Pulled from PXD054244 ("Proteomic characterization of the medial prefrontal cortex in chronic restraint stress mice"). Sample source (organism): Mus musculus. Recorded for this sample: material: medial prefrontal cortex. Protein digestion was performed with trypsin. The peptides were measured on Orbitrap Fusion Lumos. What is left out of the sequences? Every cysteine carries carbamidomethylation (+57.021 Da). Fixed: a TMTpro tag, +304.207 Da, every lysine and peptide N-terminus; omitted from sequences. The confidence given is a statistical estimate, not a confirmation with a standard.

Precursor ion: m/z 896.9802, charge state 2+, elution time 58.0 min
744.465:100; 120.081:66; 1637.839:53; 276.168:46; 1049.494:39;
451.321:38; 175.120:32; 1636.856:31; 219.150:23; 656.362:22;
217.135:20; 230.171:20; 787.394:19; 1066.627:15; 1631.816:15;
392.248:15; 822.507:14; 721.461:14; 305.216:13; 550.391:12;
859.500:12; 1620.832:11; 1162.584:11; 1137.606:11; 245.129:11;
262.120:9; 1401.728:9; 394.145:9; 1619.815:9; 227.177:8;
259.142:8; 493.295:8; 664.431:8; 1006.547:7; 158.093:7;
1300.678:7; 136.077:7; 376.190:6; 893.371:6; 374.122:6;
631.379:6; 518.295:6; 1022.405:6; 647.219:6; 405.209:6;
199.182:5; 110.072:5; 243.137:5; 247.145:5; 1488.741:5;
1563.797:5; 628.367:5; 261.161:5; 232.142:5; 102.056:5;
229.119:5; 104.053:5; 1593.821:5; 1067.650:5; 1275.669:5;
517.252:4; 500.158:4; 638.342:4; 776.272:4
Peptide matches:
* STYMFDLLLETR - 99%
Theoretical neutral mass: 1791.9402 Da | Precursor mass error: +3.2 ppm | Protein match: Ubiquitin carboxyl-terminal hydrolase 47 (Usp47, Q8BY87) | Location: 689-700 | Taxon: Mus musculus | Measured neutral mass: 1791.946 Da | Order taken from the database: none
Fragment ions:
imm. E 102.056
imm. M 104.053
imm. F 120.081
imm. Y 136.077
y1-NH3 158.093
y1 175.120
int. LL-CO 199.182
int. LL 227.177
int. DL 229.119
int. LE 243.137
y2-NH3 259.142
y2 276.168
whole tag 305.216
int. FDL 376.190
b1 392.248
int. MFD 394.145
y3 405.209
b2 493.295
y4 518.295
a3 628.367
y5 631.379
b3-H2O 638.342
b3 656.362
y6 744.465
b4 787.394
y7 859.500
y8 1006.547
b6 1049.494
y9 1137.606
b7 1162.584
b8 1275.669
y10 1300.678
y11 1401.728